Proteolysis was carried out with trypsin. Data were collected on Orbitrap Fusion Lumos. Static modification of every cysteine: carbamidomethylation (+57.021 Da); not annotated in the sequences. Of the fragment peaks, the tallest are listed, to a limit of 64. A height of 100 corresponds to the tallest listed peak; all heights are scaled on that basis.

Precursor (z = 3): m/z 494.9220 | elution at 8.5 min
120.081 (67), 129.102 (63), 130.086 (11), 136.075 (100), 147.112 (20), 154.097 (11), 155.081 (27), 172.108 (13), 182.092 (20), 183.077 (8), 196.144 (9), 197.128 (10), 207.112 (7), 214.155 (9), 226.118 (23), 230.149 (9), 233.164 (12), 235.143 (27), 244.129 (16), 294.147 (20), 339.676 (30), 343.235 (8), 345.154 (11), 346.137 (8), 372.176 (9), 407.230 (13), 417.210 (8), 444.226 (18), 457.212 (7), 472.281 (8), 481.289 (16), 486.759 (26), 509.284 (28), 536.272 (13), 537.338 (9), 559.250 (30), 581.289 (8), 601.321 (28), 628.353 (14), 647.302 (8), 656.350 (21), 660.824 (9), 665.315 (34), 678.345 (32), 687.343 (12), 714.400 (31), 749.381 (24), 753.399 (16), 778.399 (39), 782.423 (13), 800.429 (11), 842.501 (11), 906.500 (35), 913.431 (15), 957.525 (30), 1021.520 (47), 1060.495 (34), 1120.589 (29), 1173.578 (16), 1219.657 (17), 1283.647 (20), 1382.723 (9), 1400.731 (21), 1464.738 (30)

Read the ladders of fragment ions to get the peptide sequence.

For the precursor at m/z 494.9220 in charge state 3+, the neutral mass is 1481.744 Da.

Reading from the C-terminal end, the y series starts at water plus a proton (19.018):
y1 147.112: +128.094 = K
y2 294.147: +147.035 = M(+15.99)
y3 407.230: +113.083 = L/I
y4 536.272: +129.042 = E
y5 665.315: +129.043 = E
y6 778.399: +113.084 = L/I
y7 906.500: +128.101 = K
y8 1021.520: +115.020 = D
y9 1120.589: +99.069 = V
y10 1283.647: +163.058 = Y
Between the last y ion and the whole peptide (MH+): 199.10 = possibly A + Q (order not shown)

So far the sequence reads [199.10 Da]YVDKLEELM[Oxidation]K, with masses in place of the unread parts. L = Leu or Ile.

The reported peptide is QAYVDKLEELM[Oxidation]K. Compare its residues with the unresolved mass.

199.10: QA, 199.096 by calculation
Calculated mass 1481.744 Da; observed 1481.744 Da.

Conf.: 99%
Annotation: y1 +K = 147.11; y2 +M[Oxidation] = 294.15; y3 +L = 407.23; y4 +E = 536.27; y5 +E = 665.32; y6 +L = 778.40; y7 +K = 906.50; y8 +D = 1021.52; y9 +V = 1120.59; y10 +Y = 1283.65; y1-H2O = 129.10; y1-NH3 = 130.09; y2-CH4SO = 230.15; y3-CH4SO = 343.24; y5-CH4SO = 601.32; y5-H2O = 647.30; y6-CH4SO = 714.40; y7-CH4SO = 842.50; y8-CH4SO = 957.53; y10-CH4SO = 1219.66; b2-H2O = 182.09; b2-NH3 = 183.08; b3-H2O = 345.15; b3-NH3 = 346.14; b4-H2O = 444.23; b5-H2O = 559.25; b6-H2O = 687.34; b7-H2O = 800.43; a2 = 172.11; int(LEE) = 372.18; Imm-Y = 136.08